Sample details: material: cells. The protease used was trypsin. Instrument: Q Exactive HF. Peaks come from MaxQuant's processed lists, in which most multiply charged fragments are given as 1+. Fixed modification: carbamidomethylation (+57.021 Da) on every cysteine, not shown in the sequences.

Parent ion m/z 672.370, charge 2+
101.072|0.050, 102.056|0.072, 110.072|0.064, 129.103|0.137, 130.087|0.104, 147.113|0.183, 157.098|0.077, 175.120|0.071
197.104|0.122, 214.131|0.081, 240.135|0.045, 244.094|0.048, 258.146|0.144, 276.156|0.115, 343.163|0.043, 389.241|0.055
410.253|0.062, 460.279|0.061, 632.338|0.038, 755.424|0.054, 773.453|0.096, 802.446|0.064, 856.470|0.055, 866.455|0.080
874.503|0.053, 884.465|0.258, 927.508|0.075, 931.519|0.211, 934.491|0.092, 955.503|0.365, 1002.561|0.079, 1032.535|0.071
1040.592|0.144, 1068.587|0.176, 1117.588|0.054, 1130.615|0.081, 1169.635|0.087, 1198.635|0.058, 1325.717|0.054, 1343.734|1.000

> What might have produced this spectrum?
GRPVPFTEALEK
Posterior probability: 99%

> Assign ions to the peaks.
147.113 y_1
276.156 y_2
389.241 y_3
460.279 y_4
934.491 y_8
1130.615 y_10
214.131 b_2
410.253 b_4
755.424 b_7
884.465 b_8
955.503 b_9
1068.587 b_10
129.103 y_1-H2O
130.087 y_1-NH3
258.146 y_2-H2O
197.104 b_2-NH3
866.455 b_8-H2O
856.470 a_8
927.508 a_9
1040.592 a_10
1343.734 parent
102.056 Imm-E

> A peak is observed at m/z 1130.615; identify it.
For m/z 1130.615, the assignment is y_10: the last 10 residues (PVPFTEALEK), charge 1+.